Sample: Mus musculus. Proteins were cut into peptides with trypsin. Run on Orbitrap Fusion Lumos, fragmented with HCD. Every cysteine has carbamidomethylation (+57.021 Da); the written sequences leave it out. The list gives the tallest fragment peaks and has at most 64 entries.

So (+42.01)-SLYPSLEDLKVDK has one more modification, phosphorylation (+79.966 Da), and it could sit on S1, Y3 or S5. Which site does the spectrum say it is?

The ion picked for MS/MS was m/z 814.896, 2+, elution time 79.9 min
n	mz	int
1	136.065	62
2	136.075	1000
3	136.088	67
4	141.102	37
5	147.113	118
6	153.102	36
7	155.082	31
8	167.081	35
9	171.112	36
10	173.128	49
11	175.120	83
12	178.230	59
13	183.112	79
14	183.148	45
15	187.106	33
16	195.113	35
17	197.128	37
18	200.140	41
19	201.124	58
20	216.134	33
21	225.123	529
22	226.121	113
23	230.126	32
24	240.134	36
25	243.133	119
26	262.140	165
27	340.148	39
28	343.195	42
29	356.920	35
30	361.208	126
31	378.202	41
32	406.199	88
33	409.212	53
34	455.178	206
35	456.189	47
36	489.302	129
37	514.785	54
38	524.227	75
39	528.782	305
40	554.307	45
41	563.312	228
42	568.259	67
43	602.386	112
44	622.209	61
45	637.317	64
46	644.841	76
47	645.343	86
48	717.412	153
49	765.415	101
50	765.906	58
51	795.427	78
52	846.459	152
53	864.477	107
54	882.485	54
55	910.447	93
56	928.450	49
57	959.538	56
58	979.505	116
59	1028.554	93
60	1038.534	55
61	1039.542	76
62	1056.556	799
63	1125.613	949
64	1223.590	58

The fragment evidence, b3 at 406.199 and y10 at 1223.590, agrees with S5 but not with Y3. When tested against b2 at 243.133, b3 at 406.199 and y10 at 1223.590, the placement at S5 holds and the placement at S1 does not. The modification lies on S5, hence (+42.01)-SLYPS(+79.97)LEDLKVDK.

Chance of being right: 0.99
Peak labels: 136.075 immonium Y, 1125.613 y10-98, 225.123 b2-18, 563.312 y10-98^2, 262.140 y2, 717.412 y6, 846.459 y7, 489.302 y4, 361.208 y3, 243.133 b2, 147.113 y1, 602.386 y5, 1028.554 y9-98, 406.199 b3, 645.343 y11-98^2+i, 644.841 y11-98^2, 622.209 internal PS(+79.97)LED, 765.906 prec-98^2, 1223.590 y10, 959.538 y8, 514.785 y9-98^2, 343.195 y3-18, 378.202 a3